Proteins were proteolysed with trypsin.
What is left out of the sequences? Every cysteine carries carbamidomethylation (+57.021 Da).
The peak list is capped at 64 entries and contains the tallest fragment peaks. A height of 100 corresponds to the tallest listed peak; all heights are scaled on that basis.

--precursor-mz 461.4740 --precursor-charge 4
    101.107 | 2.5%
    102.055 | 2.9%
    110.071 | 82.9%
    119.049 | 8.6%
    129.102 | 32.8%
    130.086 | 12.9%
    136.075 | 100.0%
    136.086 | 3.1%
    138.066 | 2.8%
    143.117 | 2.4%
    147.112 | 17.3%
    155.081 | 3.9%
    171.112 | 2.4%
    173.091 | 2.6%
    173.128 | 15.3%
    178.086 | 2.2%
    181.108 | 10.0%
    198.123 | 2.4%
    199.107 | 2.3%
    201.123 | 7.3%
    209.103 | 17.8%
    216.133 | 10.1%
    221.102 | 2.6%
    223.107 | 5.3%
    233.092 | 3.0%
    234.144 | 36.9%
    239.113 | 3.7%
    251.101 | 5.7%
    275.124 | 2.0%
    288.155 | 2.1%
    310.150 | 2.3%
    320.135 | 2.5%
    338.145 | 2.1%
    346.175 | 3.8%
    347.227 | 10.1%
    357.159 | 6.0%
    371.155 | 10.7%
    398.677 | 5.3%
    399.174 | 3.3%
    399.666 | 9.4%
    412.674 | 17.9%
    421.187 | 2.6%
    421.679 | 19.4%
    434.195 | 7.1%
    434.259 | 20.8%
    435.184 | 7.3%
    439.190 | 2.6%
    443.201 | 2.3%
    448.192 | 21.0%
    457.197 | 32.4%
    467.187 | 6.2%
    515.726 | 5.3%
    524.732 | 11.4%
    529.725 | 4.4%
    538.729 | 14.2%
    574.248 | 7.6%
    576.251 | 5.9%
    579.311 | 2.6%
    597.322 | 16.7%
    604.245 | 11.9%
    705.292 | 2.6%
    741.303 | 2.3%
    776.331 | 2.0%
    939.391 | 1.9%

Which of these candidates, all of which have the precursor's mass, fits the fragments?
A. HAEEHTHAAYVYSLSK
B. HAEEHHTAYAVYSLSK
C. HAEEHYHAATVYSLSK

Answer: B
Matches among the b and y ions: 13 for A, 15 for B and 10 for C.

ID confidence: 0.99
Fragment matches: 147.112 y1, 234.144 y2, 347.227 y3, 434.259 y4, 597.322 y5, 209.103 b2, 338.145 b3, 467.187 b4, 604.245 b5, 741.303 b6, 371.155 b6^2+, 421.679 b7^2+, 457.197 b8^2+, 538.729 b9^2+, 574.248 b10^2+, 129.102 y1-H2O, 130.086 y1-NH3, 216.133 y2-H2O, 579.311 y5-H2O, 320.135 b3-H2O, 412.674 b7-H2O^2+, 448.192 b8-H2O^2+, 529.725 b9-H2O^2+, 181.108 a2, 310.150 a3, 439.190 a4, 576.251 a5, 143.117 internal AV-CO, 155.081 internal TA-H2O, 171.112 internal AV, 173.091 internal TA, 173.128 internal SL-CO, 201.123 internal SL, 221.102 internal HT-H2O, 223.107 internal YS-CO, 233.092 internal YS-H2O, 239.113 internal HT, 251.101 internal YS, 275.124 internal HH, 288.155 internal SLS, 101.107 Imm-K, 102.055 Imm-E, 110.071 Imm-H, 136.075 Imm-Y